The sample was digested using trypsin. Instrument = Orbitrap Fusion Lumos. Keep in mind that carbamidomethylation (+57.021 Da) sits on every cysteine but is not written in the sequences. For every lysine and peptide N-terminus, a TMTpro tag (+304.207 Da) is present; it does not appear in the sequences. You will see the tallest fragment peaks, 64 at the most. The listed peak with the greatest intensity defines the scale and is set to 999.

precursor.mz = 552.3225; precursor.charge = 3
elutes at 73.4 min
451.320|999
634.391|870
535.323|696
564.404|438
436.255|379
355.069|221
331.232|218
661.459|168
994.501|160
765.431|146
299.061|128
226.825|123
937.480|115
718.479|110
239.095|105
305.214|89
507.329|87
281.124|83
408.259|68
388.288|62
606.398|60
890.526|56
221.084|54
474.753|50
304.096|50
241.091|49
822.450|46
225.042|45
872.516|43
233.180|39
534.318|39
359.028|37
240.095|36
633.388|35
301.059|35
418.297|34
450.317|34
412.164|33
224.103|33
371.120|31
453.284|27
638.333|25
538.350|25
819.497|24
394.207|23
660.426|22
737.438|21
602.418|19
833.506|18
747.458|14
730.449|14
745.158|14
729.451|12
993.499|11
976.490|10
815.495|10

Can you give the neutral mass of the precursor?
The neutral mass is 1653.946 Da, from (m/z − 1.00728) × 3.

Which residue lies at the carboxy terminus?
K, lysine.

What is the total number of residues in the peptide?
Residues: 10.

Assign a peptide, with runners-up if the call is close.
MVVMGN[Deamidated]GPLK
Estimated confidence: 99%
Lower-ranked matches: n/a

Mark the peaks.
304.096 is int(MGN[Deamidated]), 305.214 is cleaved tag, 331.232 is y3²⁺, 408.259 is a1, 436.255 is b1, 451.320 is y1, 507.329 is a2, 535.323 is b2, 564.404 is y2, 606.398 is a3, 634.391 is b3, 661.459 is y3, 718.479 is y4, 737.438 is a4, 765.431 is b4, 822.450 is b5, 833.506 is y5, 890.526 is y6, 937.480 is b6, 976.490 is b7-H2O, 994.501 is b7

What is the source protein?
UDP-N-acetylglucosamine 1-carboxyvinyltransferase (murA, Q6MRK7), residues 1 to 10.

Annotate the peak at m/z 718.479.
m/z: 718.479 | Ion: y4 | Description: the last 4 residues (GPLK), charge 1+